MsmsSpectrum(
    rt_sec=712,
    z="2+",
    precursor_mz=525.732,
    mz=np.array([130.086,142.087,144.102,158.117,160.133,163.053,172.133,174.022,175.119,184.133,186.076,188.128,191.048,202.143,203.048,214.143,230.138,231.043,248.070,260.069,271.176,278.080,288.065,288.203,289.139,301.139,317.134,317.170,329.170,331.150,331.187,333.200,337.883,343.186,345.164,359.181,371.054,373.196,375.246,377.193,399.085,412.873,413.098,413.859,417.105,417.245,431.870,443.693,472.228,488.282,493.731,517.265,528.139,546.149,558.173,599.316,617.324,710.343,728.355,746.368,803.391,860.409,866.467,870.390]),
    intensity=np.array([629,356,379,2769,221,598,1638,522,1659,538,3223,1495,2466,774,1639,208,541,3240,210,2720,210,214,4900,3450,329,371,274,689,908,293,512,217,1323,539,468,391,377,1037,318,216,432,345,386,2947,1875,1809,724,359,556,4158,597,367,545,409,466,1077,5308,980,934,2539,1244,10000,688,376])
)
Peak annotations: a1 (163.053); y1 (175.119); b1 (191.048); b2 (248.070); y2-NH3 (271.176); y2 (288.203); y3 (417.245); y4 (488.282); prec-CH4SO^2 (493.731); y5-H2O (599.316); y5 (617.324); y6-H2O (728.355); y6 (746.368); y7 (803.391); y8 (860.409)
Leading candidate: (carb)-M(ox)GGEEAEIR
Reliability: almost certain
Modified residues: carbamylation on the N-terminus and oxidation on M1 | Chemical formula: C40H67N13O18S | Calculated mass: 1049.4448 Da | Share of listed intensity explained: 44% | From protein: ATP-dependent RNA helicase A (DHX9, Q08211) | Order not fixed by the main ion series: none

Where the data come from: This sample is of Homo sapiens origin. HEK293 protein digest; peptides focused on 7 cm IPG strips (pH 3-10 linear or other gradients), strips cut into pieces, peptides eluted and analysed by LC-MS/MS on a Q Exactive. The sample was digested using trypsin. Fragmentation method: HCD.